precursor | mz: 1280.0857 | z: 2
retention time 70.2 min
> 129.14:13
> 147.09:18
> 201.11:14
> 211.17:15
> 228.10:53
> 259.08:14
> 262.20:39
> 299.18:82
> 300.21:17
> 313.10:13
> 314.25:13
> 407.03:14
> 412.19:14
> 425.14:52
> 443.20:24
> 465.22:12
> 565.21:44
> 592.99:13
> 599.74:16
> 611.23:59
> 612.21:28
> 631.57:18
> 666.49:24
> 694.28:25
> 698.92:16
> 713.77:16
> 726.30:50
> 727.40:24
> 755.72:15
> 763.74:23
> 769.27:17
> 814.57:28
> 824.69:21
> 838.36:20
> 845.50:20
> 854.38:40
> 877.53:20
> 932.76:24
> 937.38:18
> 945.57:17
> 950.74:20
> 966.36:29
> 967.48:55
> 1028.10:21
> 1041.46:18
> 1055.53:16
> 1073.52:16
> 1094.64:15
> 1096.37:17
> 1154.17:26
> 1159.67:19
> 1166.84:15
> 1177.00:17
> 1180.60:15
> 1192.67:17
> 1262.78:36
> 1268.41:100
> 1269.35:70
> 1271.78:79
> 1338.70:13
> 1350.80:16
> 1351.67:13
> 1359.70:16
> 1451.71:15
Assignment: VQALEEANNDLENKIQDWYDK and an aluminium ion in place of three protons (+23.958 Da), position not fixed by the fragments
P(correct): 90%
Could also be: -
Source protein: Keratin, type I cytoskeletal 9 (KRT9, P35527) | Precursor neutral mass: 2558.157 Da
Labelled peaks: y1-H2O (129.14), y1 (147.09), b2-NH3 (211.17), b2 (228.10), y2 (262.20), b3 (299.18), b4 (412.19), y3 (425.14), y4 (611.23), y4 iso1 (612.21), y5 (726.30), y5 iso1 (727.40), b8-NH3 (838.36), y6 (854.38), y15²⁺ (945.57), y7 (967.48), y10 (1338.70), y11 (1451.71)

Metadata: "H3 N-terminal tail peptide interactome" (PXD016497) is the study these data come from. The specimen is from Xenopus laevis. Sample details: material: egg extract; extract: biotinylated H3.3 N-terminal tail peptide pull-down, streptavidin beads. The protease here was trypsin. Mass spectrometer Orbitrap Fusion, fragmentation HCD. Fragment masses are of low resolution, good to about 0.5 m/z.